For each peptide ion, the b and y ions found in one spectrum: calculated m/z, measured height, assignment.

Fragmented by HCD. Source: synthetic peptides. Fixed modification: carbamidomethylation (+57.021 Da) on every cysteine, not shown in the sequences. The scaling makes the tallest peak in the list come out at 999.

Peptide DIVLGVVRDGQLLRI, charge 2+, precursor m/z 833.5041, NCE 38
1378.805 60 [b13]
1265.721 60 [b12]
1225.738 30 [y11]
1152.637 100 [b11]
1024.579 20 [b10]
967.557 310 [b9]
852.530 100 [b8]
814.478 110 [y7]
775.991 480 [y14^2]
767.957 140 [b14^2]
719.449 529 [y13^2]
699.451 519 [y6]
669.914 20 [y12^2]
642.430 20 [y5]
613.372 90 [y11^2]
597.361 40 [b6]
584.862 20 [y10^2]
535.327 20 [y9^2]
514.371 30 [y4]
498.292 120 [b5]
484.282 20 [b9^2]
441.271 40 [b4]
401.287 50 [y3]
328.187 539 [b3]
288.203 80 [y2]
229.118 999 [b2]
132.102 10 [y1]

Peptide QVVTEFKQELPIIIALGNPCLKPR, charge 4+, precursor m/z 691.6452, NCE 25
1202.642 10 [b10]
966.559 20 [y17^2]
941.499 20 [y8]
902.529 30 [y16^2]
846.149 150 [y22^3]
838.008 20 [y15^2]
813.126 50 [y21^3]
781.466 280 [y14^2]
779.443 10 [y20^3]
770.434 30 [y6]
736.429 40 [y19^3]
732.940 30 [y13^2]
706.893 20 [b12^2]
704.361 10 [b6]
687.406 999 [y18^3]
676.398 140 [y12^2]
650.351 20 [b11^2]
619.856 140 [y11^2]
601.824 10 [b10^2]
563.313 130 [y10^2]
545.282 20 [b9^2]
527.795 60 [y9^2]
521.313 140 [y14^3]
471.253 60 [y8^2]
385.721 20 [y6^2]
327.203 10 [b3]
272.172 20 [y2]
228.134 40 [b2]

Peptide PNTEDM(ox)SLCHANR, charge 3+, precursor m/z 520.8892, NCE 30
857.405 290 [y7]
770.373 190 [y6]
732.304 709 [y12^2]
675.282 799 [y11^2]
657.289 999 [y5]
624.758 380 [y10^2]
560.237 360 [y9^2]
557.220 120 [b5]
502.724 330 [y8^2]
497.258 649 [y4]
429.206 90 [y7^2]
360.199 310 [y3]
329.148 120 [y5^2]
313.151 100 [b3]
289.162 100 [y2]
249.133 80 [y4^2]
212.103 529 [b2]
175.119 220 [y1]